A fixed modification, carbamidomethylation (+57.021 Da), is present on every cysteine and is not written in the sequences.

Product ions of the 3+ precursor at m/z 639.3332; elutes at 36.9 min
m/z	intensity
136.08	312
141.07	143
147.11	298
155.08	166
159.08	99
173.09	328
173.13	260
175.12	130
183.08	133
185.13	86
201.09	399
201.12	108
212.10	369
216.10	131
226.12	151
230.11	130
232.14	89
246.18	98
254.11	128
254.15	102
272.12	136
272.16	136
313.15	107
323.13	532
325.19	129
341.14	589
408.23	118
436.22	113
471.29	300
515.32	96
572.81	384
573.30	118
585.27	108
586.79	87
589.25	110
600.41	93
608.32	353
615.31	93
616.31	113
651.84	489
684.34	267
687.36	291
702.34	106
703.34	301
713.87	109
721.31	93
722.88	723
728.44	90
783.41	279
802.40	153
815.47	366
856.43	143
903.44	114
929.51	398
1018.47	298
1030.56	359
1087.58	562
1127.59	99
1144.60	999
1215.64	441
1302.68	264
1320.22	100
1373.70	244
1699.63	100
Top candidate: EAASIAASAGGTNSTRPQVK
Chance of being right: 0.99
Other contenders: -
Bond coverage: 15 of 19
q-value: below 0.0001
Protein's organism: Mytilus edulis
Neutral mass: 1914.978 Da
Explained peaks: 147.11 [y1] | 246.18 [y2] | 471.29 [y4] | 728.44 [y6] | 815.47 [y7] | 929.51 [y8] | 1030.56 [y9] | 1087.58 [y10] | 1144.60 [y11] | 572.81 [y11++] | 1215.64 [y12] | 608.32 [y12++] | 1302.68 [y13] | 651.84 [y13++] | 1373.70 [y14] | 687.36 [y14++] | 722.88 [y15++] | 201.09 [b2] | 272.12 [b3] | 1127.59 [y11-NH3] | 713.87 [y15-H2O++] | 183.08 [b2-H2O] | 254.11 [b3-H2O] | 341.14 [b4-H2O] | 173.09 [a2] | 141.07 [int AS-H2O] | 159.08 [int AS] | 173.13 [int SI-CO] | 185.13 [int IA] | 201.12 [int SI] | 212.10 [int AAS-H2O] | 216.10 [int TN] | 226.12 [int PQ] | 230.11 [int AAS] | 254.15 [int ASI-H2O] | 272.16 [int ASI] | 325.19 [int PQV]

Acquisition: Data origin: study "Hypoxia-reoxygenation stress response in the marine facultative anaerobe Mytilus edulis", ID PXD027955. Species sampled: Mytilus edulis. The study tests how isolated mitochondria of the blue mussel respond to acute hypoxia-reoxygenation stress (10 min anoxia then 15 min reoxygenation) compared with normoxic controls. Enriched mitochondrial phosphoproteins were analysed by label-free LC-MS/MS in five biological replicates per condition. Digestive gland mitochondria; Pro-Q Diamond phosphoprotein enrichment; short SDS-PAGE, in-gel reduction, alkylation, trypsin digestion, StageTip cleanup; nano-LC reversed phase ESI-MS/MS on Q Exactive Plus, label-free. Conditions of this sample: material: digestive gland mitochondria; extract: phosphoprotein enrichment; treatment: normoxic control. Peptides were generated by digestion with trypsin.